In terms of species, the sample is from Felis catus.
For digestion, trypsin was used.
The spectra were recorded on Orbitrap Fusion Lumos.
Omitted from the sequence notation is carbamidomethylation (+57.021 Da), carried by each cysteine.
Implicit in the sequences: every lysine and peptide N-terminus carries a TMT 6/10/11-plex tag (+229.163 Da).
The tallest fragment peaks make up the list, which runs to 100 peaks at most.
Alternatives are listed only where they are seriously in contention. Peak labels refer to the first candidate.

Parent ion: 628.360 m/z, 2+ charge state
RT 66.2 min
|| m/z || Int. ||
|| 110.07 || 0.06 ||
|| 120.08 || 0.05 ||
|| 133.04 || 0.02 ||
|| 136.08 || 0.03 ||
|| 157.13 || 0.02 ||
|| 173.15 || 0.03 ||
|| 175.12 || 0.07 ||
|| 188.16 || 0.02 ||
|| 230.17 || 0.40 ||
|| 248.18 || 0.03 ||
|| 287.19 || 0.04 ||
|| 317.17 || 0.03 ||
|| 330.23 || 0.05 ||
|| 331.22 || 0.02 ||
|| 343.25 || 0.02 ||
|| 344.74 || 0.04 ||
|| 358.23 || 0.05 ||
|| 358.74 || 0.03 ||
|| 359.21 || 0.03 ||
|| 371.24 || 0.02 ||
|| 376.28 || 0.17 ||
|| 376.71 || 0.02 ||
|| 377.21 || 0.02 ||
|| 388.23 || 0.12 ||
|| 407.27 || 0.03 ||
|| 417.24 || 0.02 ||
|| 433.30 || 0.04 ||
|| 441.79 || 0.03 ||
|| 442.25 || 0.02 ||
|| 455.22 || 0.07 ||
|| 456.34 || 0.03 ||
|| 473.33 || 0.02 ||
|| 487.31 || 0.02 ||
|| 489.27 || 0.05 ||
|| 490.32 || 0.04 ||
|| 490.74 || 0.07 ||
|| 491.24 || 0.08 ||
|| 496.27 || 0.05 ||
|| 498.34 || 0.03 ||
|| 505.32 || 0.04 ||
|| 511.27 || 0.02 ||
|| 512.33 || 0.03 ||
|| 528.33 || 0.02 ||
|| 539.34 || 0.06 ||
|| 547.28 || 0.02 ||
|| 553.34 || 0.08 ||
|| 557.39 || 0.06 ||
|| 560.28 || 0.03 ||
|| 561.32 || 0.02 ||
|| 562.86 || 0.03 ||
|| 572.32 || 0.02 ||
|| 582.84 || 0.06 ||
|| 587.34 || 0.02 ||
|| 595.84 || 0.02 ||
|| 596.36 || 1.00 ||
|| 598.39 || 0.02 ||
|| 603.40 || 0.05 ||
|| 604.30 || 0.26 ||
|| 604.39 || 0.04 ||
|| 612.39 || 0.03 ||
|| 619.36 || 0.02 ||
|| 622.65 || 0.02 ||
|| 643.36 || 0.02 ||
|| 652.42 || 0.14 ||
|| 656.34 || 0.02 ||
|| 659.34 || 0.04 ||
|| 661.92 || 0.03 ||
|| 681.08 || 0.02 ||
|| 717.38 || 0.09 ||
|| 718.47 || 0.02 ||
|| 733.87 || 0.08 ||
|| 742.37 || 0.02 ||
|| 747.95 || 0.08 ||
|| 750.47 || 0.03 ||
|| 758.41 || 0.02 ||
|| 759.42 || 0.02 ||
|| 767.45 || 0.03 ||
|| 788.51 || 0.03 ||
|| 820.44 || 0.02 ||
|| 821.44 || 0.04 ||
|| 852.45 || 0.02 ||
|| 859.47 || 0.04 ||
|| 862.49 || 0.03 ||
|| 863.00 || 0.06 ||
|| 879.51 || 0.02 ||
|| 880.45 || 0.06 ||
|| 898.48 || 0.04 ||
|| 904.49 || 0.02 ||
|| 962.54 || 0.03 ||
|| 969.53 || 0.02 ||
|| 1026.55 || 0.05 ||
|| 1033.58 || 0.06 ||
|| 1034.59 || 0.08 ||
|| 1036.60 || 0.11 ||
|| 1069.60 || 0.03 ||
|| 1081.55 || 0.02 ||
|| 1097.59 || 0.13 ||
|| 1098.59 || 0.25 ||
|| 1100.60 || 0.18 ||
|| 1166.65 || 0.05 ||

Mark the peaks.
136.08 Imm-Y
230.17 intact tag
287.19 b(1)
330.23 a(2)
358.23 b(2)
376.28 y(1)
489.27 b(3)
539.34 y(2)
604.30 b(4)
619.36 precursor-H2O++
652.42 y(3)
717.38 b(5)
767.45 y(4)
852.45 a(6)
880.45 b(6)
969.53 y(6)

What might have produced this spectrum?
GAMDLYK 99%
Probable second peptide in the scan: EKPPITVVGDVGGR, charge 3, m/z 628.04; its peaks: y(1) 175.12, y(4) 388.23, y(6) 560.28, y(7) 659.34, y(8) 758.41, y(9) 859.47, y(11) 1069.60, y(12) 1166.65